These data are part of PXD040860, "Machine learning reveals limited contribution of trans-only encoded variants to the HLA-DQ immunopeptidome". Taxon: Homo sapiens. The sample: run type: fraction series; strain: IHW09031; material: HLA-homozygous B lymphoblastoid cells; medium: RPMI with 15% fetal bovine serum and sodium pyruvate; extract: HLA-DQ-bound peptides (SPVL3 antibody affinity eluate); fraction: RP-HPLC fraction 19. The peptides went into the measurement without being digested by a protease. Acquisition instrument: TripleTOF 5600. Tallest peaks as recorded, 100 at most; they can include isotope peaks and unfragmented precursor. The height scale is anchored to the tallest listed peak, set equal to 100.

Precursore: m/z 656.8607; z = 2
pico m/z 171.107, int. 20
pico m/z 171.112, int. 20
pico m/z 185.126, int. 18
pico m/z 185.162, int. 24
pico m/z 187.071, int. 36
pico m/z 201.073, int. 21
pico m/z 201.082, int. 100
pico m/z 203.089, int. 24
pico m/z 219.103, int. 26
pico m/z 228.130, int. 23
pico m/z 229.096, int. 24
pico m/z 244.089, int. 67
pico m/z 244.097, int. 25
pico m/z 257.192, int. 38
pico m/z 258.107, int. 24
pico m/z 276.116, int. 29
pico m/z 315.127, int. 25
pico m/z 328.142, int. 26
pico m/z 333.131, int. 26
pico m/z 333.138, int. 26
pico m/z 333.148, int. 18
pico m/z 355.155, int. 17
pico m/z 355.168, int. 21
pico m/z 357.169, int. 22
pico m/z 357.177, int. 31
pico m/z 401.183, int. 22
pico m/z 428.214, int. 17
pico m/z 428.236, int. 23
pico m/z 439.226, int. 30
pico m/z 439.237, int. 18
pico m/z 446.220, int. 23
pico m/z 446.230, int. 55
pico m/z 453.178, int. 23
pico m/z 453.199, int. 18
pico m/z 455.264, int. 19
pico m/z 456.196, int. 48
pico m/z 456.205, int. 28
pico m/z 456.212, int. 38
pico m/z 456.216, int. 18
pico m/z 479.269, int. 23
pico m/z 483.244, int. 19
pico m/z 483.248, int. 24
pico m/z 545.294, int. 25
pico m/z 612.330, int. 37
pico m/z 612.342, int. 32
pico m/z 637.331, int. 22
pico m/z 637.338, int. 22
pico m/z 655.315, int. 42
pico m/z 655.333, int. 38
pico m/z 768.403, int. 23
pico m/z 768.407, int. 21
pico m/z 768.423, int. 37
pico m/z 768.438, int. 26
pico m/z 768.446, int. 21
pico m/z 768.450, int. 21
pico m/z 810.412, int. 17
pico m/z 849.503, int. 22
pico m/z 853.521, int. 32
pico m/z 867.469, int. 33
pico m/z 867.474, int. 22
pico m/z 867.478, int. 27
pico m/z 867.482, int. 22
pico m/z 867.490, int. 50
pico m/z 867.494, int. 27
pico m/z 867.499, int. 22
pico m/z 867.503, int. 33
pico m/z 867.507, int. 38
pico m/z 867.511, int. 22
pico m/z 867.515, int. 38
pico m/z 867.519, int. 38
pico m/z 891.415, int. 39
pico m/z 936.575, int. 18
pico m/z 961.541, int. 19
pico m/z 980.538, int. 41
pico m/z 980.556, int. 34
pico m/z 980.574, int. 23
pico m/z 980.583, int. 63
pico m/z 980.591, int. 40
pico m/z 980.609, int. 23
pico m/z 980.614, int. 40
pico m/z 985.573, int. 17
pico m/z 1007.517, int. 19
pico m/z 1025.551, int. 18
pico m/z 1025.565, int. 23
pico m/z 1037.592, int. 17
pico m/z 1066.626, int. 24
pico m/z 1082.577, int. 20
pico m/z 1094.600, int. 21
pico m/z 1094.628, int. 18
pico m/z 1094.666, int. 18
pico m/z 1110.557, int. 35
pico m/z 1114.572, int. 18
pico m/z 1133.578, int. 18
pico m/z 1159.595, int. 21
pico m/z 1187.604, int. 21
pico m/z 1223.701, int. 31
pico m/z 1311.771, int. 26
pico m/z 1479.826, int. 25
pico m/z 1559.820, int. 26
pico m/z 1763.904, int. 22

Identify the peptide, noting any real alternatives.
TPEQKALVIGGEA
Match probability: 99%
Close rivals: -

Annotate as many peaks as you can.
219.10: y2, 276.12: y3, 333.14: y4, 446.22: y5, 545.29: y6, 985.57: y10, 1114.57: y11, 328.14: b3, 456.21: b4, 768.42: b7, 867.49: b8, 980.57: b9, 1037.59: b10, 1094.63: b11, 1223.70: b12, 612.33: b12 2+, 201.08: y2-H2O, 258.11: y3-H2O, 315.13: y4-H2O, 428.21: y5-H2O, 637.33: b6-H2O, 849.50: b8-H2O, 171.11: a2, 1066.63: a11, 228.13: internal IGG, 244.09: internal GGE, 355.16: internal PEQ, 357.18: internal IGGE, 483.25: internal PEQK

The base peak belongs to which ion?
Ion: y2-H2O. m/z: 201.082. Corresponds to the last 2 residues (EA), charge 1+ after loss of water.